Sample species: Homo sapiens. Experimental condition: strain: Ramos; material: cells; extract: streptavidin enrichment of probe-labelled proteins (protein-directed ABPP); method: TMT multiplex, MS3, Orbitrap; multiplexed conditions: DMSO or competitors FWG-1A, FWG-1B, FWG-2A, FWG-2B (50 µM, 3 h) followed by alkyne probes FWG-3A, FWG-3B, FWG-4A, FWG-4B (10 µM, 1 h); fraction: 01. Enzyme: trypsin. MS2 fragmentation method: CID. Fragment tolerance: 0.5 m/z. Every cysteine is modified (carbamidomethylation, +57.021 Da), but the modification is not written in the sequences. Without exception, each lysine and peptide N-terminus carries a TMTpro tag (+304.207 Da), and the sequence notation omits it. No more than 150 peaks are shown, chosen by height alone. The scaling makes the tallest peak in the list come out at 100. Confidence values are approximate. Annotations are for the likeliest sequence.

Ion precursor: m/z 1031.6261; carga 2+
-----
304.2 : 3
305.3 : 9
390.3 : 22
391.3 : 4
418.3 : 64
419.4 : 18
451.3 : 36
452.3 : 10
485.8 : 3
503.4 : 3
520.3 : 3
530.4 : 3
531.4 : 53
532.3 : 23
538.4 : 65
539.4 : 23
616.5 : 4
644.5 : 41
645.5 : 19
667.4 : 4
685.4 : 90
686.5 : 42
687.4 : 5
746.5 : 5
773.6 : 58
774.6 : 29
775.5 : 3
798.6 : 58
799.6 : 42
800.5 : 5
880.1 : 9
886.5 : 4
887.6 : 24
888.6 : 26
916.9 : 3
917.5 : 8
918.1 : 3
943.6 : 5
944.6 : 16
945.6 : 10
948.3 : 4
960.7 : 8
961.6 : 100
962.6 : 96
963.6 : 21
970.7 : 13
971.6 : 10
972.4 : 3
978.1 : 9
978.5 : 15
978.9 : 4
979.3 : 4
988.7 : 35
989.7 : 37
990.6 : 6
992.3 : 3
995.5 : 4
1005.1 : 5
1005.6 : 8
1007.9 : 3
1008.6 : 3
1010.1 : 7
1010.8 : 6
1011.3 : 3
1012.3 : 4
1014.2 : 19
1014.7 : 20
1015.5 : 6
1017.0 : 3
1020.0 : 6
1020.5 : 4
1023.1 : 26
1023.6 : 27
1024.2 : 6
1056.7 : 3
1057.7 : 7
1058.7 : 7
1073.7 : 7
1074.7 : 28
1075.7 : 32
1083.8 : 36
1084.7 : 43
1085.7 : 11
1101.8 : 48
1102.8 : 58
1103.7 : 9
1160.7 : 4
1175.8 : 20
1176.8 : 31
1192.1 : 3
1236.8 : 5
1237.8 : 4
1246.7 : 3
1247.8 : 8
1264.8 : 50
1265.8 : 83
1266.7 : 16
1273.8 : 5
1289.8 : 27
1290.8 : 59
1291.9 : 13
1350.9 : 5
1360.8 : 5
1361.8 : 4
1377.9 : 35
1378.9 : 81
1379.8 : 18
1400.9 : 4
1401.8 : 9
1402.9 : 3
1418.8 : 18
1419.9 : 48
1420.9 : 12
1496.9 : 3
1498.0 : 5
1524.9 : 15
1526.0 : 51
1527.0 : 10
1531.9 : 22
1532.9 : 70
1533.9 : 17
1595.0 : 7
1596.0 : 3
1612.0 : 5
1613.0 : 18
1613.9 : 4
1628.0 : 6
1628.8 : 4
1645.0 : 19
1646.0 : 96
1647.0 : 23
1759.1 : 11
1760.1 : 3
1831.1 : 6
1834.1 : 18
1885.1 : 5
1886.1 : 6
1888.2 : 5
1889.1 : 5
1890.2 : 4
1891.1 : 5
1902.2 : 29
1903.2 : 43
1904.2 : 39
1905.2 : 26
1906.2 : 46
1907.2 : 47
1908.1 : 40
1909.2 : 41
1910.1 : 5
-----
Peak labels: 451.3 y1 +K; 538.4 y2 +S; 685.4 y3 +F; 798.6 y4 +L; 961.6 y5 +Y; 1074.7 y6 +I; 1175.8 y7 +T; 1289.8 y8 +N; 1418.8 y9 +E; 1531.9 y10 +L; 1645.0 y11 +I; 418.3 b1 +I; 531.4 b2 +I; 644.5 b3 +L; 773.6 b4 +E; 887.6 b5 +N; 988.7 b6 +T; 1101.8 b7 +I; 1264.8 b8 +Y; 1377.9 b9 +L; 1524.9 b10 +F; 1612.0 b11 +S; 520.3 y2-H2O; 667.4 y3-H2O; 943.6 y5-H2O; 944.6 y5-NH3; 1056.7 y6-H2O; 1057.7 y6-NH3; 1400.9 y9-H2O; 1401.8 y9-NH3; 1628.0 y11-NH3; 970.7 b6-H2O; 1084.7 b7-NH3; 1246.7 b8-H2O; 1247.8 b8-NH3; 1360.8 b9-NH3; 1595.0 b11-NH3; 390.3 a1; 503.4 a2; 616.5 a3; 960.7 a6; 1073.7 a7; 1236.8 a8; 1496.9 a10; 419.4 b1 isotope; 452.3 y1 isotope; 532.3 b2 isotope; 539.4 y2 isotope; 645.5 b3 isotope; 686.5 y3 isotope; 774.6 b4 isotope; 945.6 y5-NH3 isotope; 1085.7 b7-NH3 isotope; 1361.8 b9-NH3 isotope; 1402.9 y9-NH3 isotope; 1596.0 b11-NH3 isotope; 1628.8 y11-NH3 isotope
Possible identities: {"IILENTIYLFSK": "firm, 99%"}
Mods: only the fixed ones | Monoisotopic mass: 2061.2371 Da | Precursor mass error: +0.3 ppm | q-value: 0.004 | Protein match: Methylcrotonoyl-CoA carboxylase subunit alpha, mitochondrial (MCCC1, Q96RQ3) | Location: 612-623 | Measured neutral mass: 2061.238 Da